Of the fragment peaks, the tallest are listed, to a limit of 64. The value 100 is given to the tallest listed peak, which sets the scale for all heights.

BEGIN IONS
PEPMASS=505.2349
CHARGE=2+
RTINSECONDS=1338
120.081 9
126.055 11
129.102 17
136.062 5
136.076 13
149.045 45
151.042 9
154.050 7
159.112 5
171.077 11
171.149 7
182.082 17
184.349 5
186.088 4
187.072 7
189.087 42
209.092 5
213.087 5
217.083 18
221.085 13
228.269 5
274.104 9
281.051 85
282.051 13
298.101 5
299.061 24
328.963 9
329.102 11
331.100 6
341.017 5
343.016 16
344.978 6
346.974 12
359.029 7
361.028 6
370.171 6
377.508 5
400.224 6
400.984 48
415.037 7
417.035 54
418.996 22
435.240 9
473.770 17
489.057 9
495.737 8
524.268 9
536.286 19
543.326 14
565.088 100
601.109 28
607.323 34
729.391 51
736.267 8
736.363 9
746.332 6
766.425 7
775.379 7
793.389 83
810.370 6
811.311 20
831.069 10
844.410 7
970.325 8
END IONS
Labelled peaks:
189.087	a2
217.083	b2
274.104	b3
435.240	y3
536.286	y4
543.326	y5-CH4SO
607.323	y5
729.391	y7-CH4SO
736.363	y6
775.379	y7-H2O
793.389	y7
844.410	b8
Match: SEGEATLRM(+15.99)
Confidence in the match: 99%
Other possibilities: nothing close
Modifications: oxidation on M9
Chemical formula: C39H68N12O17S
Calculated monoisotopic mass: 1008.4546 Da
Mass error: +0.6 ppm
Bond coverage: 6 of 8
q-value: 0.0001
Protein match: Glutamine--tRNA ligase (QARS1, P47897)
Species: Homo sapiens
Measured neutral mass: 1008.455 Da
Residues whose order the peaks leave open: S1-E2, L7-R8

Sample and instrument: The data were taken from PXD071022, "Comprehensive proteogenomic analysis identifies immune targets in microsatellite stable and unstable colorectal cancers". The sample was prepared from Homo sapiens. Experimental condition: material: primary tumor tissue (sigmoid colon); clinical group: colon adenocarcinoma; extract: HLA class I peptides (W6/32 immunoprecipitation). No protease was added before measurement. The peptides were measured on Orbitrap Ascend.